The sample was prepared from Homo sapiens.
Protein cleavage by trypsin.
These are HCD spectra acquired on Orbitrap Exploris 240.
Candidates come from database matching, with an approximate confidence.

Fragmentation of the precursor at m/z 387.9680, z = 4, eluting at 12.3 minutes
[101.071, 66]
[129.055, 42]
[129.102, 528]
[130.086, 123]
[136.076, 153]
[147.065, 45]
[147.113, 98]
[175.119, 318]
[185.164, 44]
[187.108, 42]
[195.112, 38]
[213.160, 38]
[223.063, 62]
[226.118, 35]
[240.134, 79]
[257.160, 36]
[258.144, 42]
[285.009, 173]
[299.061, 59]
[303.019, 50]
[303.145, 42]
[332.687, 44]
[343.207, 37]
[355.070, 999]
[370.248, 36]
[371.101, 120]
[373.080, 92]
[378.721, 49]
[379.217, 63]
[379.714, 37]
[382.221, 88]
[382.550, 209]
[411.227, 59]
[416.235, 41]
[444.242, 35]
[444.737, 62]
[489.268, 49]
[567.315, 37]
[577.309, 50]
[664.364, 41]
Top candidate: YREKQQVKDVQK (0.90)
Theoretical neutral mass: 1547.8420 Da | Mass error: +0.6 ppm | Explained intensity: 28% | Cleavages seen: 3 of 11 | From protein: Ribosome biogenesis protein BRX1 homolog (BRIX1, Q8TDN6) | Observed mass: 1547.843 Da | Stretches of unproven order: Y1-K4, Q5-K8, D9-Q11
Fragment assignments: y1 (147.113), y4 (489.268), b4 (577.309), y1-H2O (129.102), y1-NH3 (130.086), y2-H2O (257.160), y2-NH3 (258.144), b2-NH3 (303.145), imm. Q (101.071), imm. Y (136.076)